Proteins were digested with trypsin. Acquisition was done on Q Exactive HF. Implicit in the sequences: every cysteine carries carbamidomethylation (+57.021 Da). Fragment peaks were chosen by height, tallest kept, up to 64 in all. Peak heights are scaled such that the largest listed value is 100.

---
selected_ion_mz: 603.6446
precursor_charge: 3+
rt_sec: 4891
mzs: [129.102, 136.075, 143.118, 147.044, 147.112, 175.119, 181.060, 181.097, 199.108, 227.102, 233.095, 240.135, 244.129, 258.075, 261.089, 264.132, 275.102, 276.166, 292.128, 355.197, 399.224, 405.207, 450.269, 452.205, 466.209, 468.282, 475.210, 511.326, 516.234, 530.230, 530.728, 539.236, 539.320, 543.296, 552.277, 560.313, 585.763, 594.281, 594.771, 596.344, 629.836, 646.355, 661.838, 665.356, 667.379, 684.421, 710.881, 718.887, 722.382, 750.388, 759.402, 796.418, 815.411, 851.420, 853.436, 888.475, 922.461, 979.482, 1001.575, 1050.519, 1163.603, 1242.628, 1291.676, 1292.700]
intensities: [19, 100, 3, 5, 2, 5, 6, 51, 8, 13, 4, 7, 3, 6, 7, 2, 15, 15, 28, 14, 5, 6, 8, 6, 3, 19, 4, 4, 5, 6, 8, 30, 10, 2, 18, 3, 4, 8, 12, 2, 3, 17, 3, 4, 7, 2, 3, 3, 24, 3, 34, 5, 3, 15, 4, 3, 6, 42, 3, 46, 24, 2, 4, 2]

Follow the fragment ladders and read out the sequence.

At charge 3+, a precursor m/z of 603.6446 gives a neutral mass of 1807.912 Da.

Reading from the C-terminal end, the y series starts at water plus a proton (19.018):
y1 175.119: +156.101 = R
y2 276.166: +101.047 = T
y3 405.207: +129.041 = E
y4 552.277: +147.070 = F
y5 665.356: +113.079 = L/I
y6 722.382: +57.026 = G
y7 851.420: +129.038 = E
y8 922.461: +71.041 = A
y9 979.482: +57.021 = G
y10 1050.519: +71.037 = A
y11 1163.603: +113.084 = L/I
Interval from the last y ion to the full peptide (MH+): 645.32 = an unresolved gap

In the b series, reading runs from the N-terminus and begins at a proton (1.007):
b2 292.128: +291.121 = a mass that would fit Q + Y
b? 759.402: +467.274 = an unresolved gap

From b 292.128, y 1163.603 and the neutral mass: 354.20 = an unresolved gap

Sequence with mass gaps: <gap 291.121><gap 354.20>LAGAEGLFETR. Read L as L or I.

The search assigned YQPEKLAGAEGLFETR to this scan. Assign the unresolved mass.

The gap of 291.121 is YQ, calculated 291.122.
The gap of 354.20 is PEK, calculated 354.190.
Whole peptide: calculated 1807.910 Da, measured 1807.912.

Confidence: confident
Ion assignments:
immonium Y 136.075
y1 175.119
int PE-CO 199.108
int PE 227.102
a2 264.132
b2-NH3 275.102
y2 276.166
b2 292.128
int PEK 355.197
y3 405.207
int PEKL 468.282
int PEKLA 539.320
y4 552.277
int PEKLAG 596.344
y12(2+) 646.355
y5 665.356
y13(2+) 710.881
y6 722.382
y14-H2O(2+) 750.388
b6 759.402
y7 851.420
y8 922.461
y9 979.482
y10 1050.519
y11 1163.603